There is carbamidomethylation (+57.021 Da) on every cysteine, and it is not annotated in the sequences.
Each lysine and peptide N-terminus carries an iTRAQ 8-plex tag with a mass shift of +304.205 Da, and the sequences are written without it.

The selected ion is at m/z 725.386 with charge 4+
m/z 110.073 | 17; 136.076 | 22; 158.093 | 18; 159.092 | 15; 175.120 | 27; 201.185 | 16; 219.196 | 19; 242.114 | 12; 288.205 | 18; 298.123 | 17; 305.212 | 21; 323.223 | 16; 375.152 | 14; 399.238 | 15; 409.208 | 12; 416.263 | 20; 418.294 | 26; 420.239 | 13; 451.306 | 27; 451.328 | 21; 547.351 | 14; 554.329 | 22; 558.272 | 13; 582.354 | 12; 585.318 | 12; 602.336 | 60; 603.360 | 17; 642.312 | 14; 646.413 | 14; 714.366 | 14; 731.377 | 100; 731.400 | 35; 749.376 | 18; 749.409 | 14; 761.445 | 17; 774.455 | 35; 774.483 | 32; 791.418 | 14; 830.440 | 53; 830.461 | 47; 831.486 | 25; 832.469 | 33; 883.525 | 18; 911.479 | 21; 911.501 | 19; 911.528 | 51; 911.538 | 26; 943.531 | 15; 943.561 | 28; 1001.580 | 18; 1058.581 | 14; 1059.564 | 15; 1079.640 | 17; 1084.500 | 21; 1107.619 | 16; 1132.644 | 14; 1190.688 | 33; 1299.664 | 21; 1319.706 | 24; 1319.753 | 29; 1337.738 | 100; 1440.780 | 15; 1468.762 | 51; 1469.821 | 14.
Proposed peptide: LQVEHPVTEMITGTDLVEWQLR
Probability: 99%
Modified residues: only the fixed ones
Theoretical neutral mass: 2897.5264 Da
Share of listed intensity explained: 52%
Bond coverage: 14 of 21
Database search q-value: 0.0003
Organism: Felis catus
Measured neutral mass: 2897.515 Da
Interpreted peaks: 110.073 immonium H, 158.093 y(1)-17, 159.092 immonium W, 175.120 y(1), 288.205 y(2), 305.212 whole tag, 375.152 internal-TGTD, 399.238 y(3)-17, 416.263 y(3), 418.294 b(1), 554.329 b(7)^2+, 585.318 y(4)-17, 602.336 y(4), 714.366 y(5)-17, 731.377 y(5), 774.455 b(4), 830.461 y(6), 911.528 b(5), 943.531 y(7), 1058.581 y(8), 1190.688 b(8)-18, 1299.664 y(11)-18, 1319.706 b(9)-18, 1337.738 b(9), 1440.780 a(10), 1468.762 b(10)

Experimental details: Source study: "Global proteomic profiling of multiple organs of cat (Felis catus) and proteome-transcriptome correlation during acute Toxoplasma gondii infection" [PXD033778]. organism=Felis catus. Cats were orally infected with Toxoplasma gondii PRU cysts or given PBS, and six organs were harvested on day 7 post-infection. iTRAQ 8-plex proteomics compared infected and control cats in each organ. Sample details: time: 7 days post-infection. Enzymatic digestion was performed using trypsin. Acquisition instrument: TripleTOF 5600.